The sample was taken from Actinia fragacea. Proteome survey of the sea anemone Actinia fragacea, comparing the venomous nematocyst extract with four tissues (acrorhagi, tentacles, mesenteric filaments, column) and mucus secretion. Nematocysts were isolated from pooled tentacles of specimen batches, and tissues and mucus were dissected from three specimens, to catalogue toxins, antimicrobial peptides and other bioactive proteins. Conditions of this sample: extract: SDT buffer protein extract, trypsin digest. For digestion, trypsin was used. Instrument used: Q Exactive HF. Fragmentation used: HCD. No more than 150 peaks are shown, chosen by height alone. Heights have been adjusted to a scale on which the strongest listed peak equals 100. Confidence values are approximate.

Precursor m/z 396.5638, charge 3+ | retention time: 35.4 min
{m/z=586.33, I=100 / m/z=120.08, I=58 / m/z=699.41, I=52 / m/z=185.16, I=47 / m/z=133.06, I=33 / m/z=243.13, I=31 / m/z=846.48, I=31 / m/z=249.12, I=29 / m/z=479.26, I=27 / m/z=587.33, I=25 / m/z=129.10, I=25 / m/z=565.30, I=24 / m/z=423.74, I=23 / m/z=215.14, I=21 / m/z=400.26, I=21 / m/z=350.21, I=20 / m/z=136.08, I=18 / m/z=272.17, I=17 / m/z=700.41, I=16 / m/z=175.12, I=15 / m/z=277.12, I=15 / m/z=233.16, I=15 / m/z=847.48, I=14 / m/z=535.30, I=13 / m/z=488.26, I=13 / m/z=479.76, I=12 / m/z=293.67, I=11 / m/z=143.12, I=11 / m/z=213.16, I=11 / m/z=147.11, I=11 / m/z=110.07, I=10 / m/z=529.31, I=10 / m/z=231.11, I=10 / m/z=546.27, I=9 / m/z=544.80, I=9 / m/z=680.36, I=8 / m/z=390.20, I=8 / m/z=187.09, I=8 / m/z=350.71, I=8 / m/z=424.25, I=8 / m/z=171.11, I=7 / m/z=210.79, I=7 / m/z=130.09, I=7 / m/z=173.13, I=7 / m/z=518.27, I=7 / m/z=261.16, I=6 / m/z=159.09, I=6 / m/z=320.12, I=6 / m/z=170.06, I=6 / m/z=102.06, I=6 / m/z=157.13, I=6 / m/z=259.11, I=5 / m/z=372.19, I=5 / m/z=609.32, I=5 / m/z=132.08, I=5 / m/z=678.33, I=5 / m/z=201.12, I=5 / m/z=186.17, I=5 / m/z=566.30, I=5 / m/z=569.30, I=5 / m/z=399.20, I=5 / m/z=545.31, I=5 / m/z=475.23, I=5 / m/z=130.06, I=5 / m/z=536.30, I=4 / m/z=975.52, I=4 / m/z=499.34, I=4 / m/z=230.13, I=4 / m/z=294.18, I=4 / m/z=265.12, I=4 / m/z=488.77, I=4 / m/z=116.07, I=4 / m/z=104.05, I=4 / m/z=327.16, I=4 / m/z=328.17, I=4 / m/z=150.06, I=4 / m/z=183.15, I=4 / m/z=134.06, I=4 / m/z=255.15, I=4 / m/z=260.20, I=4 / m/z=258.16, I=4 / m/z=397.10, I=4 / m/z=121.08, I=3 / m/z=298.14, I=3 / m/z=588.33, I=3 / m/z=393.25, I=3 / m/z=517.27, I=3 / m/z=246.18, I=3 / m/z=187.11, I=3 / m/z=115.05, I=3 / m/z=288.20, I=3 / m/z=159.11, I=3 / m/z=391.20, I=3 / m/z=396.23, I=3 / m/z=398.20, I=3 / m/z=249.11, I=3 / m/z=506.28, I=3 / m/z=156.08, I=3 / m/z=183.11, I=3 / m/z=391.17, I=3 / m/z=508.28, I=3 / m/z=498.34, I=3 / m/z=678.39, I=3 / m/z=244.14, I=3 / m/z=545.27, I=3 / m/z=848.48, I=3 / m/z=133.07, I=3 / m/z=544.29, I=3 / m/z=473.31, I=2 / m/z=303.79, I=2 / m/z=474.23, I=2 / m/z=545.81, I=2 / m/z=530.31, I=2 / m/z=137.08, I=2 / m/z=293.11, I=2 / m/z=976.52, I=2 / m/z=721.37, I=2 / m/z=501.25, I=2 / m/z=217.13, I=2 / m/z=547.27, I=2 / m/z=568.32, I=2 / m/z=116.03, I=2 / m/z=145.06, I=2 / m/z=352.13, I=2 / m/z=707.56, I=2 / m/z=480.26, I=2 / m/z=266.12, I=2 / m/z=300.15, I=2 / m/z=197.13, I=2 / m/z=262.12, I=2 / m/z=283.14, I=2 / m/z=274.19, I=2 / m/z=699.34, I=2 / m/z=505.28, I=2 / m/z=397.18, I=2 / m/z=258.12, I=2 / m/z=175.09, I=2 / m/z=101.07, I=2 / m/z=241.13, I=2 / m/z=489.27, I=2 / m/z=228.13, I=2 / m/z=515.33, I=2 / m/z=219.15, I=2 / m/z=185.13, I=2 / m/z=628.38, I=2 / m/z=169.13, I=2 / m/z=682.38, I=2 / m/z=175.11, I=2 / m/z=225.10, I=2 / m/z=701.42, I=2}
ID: VLEFLGEKPR
ID confidence: confident
Runners-up: none found
Molecular formula: C55H90N14O15
Error: -1.2 ppm
Share of listed intensity explained: 63%
Cleavages seen: 9 of 9
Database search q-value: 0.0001
Source protein: Death-associated protein kinase 3-like (LOC116288077, A0A6P8H5A6)
Protein positions: 106-115
Precursor neutral mass: 1186.670 Da
Order not shown by the fragments: none
Peaks accounted for: 102.06 -> E immonium | 120.08 -> F immonium | 121.08 -> F immonium iso1 | 143.12 -> internal-LG-28 | 171.11 -> internal-LG | 175.12 -> y1 | 185.16 -> a2 | 186.17 -> a2 iso1 | 213.16 -> b2 | 215.14 -> internal-LE-28 | 233.16 -> internal-FL-28 | 243.13 -> internal-LE | 244.14 -> internal-LE iso1 | 249.12 -> internal-EF-28 | 255.15 -> y2-17 | 259.11 -> internal-EF-18 | 261.16 -> internal-FL | 272.17 -> y2 | 277.12 -> internal-EF | 293.67 -> y5^2+ | 300.15 -> internal-LGE | 350.21 -> y6^2+ | 350.71 -> y6^2+ iso1 | 372.19 -> internal-LEF-18 | 390.20 -> internal-LEF | 391.20 -> internal-LEF iso1 | 400.26 -> y3 | 423.74 -> y7^2+ | 424.25 -> y7^2+ iso1 | 479.26 -> y8-18^2+ | 479.76 -> y8-18^2+ iso1 | 480.26 -> y8-18^2+ iso2 | 488.26 -> y8^2+ | 488.77 -> y8^2+ iso1 | 489.27 -> y8^2+ iso2 | 529.31 -> y4 | 530.31 -> y4 iso1 | 544.80 -> y9^2+ | 545.31 -> y9^2+ iso1 | 545.81 -> y9^2+ iso2 | 568.32 -> y5-18 | 569.30 -> y5-17 | 586.33 -> y5 | 587.33 -> y5 iso1 | 588.33 -> y5 iso2 | 682.38 -> y6-17 | 699.41 -> y6 | 700.41 -> y6 iso1 | 701.42 -> y6 iso2 | 846.48 -> y7 | 847.48 -> y7 iso1 | 848.48 -> y7 iso2 | 975.52 -> y8 | 976.52 -> y8 iso1